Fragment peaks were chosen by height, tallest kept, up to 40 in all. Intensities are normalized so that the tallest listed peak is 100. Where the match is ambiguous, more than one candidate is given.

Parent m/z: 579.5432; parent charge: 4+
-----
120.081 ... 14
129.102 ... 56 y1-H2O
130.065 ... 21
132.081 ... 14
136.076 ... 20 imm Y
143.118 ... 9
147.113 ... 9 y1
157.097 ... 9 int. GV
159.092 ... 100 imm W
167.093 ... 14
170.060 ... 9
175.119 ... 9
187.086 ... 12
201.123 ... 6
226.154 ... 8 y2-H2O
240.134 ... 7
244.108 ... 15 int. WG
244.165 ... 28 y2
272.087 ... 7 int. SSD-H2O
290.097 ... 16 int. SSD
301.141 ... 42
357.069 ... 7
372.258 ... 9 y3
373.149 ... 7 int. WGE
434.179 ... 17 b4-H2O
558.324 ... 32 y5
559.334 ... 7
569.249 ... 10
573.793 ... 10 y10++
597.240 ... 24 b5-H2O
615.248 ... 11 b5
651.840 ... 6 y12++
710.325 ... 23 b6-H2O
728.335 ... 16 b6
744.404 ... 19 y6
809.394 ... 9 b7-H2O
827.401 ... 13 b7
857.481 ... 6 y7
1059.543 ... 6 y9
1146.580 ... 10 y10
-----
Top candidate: EGAH(cam)YLVWGVSSDLWGEKPK (confidence 35%) or (cam)-EGAHYLVWGVSSDLWGEKPK (confidence 20%) or E(cam)GAHYLVWGVSSDLWGEKPK (confidence 15%)

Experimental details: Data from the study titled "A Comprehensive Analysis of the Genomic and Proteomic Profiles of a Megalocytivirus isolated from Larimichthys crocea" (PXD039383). Organism: Megalocytivirus sp. Genome sequencing and label-free proteomics of a megalocytivirus strain isolated from large yellow croaker, aimed at cataloguing the viral proteins. One run analyses the supernatant of virus-infected MFF-1 cells and one analyses sucrose-gradient purified virions. Enzyme used for proteolysis: trypsin. The instrument in this experiment was Q Exactive HF; ions were fragmented by HCD.